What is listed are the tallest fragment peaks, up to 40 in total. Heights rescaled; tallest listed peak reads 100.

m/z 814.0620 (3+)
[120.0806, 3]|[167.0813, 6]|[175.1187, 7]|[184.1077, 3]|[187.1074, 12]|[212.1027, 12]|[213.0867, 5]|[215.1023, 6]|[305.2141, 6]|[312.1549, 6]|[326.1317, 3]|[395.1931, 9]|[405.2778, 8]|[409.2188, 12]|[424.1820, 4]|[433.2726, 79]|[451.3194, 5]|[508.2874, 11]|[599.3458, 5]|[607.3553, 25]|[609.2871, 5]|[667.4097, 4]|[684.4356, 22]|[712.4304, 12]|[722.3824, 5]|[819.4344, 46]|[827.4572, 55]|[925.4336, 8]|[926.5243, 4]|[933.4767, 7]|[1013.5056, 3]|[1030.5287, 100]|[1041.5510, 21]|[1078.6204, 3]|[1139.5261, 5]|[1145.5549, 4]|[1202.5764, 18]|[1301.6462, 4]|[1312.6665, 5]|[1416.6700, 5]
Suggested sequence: (tmtpro)-QPS(ph)LDVDVGDPNPDVVSFR
Confidence: high, 99%
Molecular formula: C97[13C]7H164N25[15N]2O38P; Theoretical neutral mass: 2439.1644 Da; Precursor mass error: -0.1 ppm; Matched intensity: 90%; Backbone bonds with an ion: 14 of 18; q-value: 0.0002; Observed mass: 2439.164 Da
Peak labels: immonium F = 120.0806, y1 = 175.1187, int. PN-CO = 184.1077, int. VS = 187.1074, int. PN = 212.1027, int. DP = 213.0867, int. DV = 215.1023, tag ion = 305.2141, int. PDV = 312.1549, a1 = 405.2778, y3 = 409.2188, int. DPNP = 424.1820, b1 = 433.2726, y4 = 508.2874, b3-H3PO4 = 599.3458, y5 = 607.3553, b4-H3PO4 = 712.4304, y6 = 722.3824, y7 = 819.4344, b5-H3PO4 = 827.4572, b5 = 925.4336, b6-H3PO4 = 926.5243, y8 = 933.4767, y9-NH3 = 1013.5056, y9 = 1030.5287, b7-H3PO4 = 1041.5510, b7 = 1139.5261, y10 = 1145.5549, y11 = 1202.5764, y12 = 1301.6462, b10-H3PO4 = 1312.6665, y13 = 1416.6700

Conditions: The origin of the sample is Mus musculus. Sample conditions: material: chondrocytes; extract: phosphopeptide enriched (Fe-NTA); fraction: 10. The proteins underwent trypsin digestion. Mass spectrometer: Orbitrap Fusion Lumos.